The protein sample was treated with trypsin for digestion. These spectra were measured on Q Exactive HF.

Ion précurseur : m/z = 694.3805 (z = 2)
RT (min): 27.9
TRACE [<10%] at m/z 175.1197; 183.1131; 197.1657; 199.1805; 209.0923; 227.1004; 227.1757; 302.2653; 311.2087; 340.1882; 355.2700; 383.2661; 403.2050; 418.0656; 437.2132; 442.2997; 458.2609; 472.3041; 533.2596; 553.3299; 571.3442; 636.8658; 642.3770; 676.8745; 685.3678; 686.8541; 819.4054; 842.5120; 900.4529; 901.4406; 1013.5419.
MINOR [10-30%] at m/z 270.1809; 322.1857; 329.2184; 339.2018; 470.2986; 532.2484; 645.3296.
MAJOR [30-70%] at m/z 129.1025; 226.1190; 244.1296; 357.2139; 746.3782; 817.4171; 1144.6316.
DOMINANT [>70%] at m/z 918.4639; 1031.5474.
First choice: DKILTATIENNR
Reliability: confident, 99%
Modifications: none
Formula: C58H102N18O21
Matched intensity: 82%
Bond coverage: 10 of 11
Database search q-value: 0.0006
Residues the ladder does not order: none
Peaks accounted for:
175.1197  y(1)
199.1805  internal IL-CO
226.1190  b(2)-H2O
227.1004  b(2)-NH3
227.1757  internal IL
244.1296  b(2)
329.2184  a(3)
339.2018  b(3)-H2O
340.1882  b(3)-NH3
355.2700  internal KIL
357.2139  b(3)
403.2050  y(3)
442.2997  a(4)
470.2986  b(4)
532.2484  y(4)
553.3299  b(5)-H2O
571.3442  b(5)
636.8658  y(11)(2+)
642.3770  b(6)
645.3296  y(5)
685.3678  precursor-H2O(2+)
746.3782  y(6)
817.4171  y(7)
900.4529  y(8)-H2O
901.4406  y(8)-NH3
918.4639  y(8)
1013.5419  y(9)-H2O
1031.5474  y(9)
1144.6316  y(10)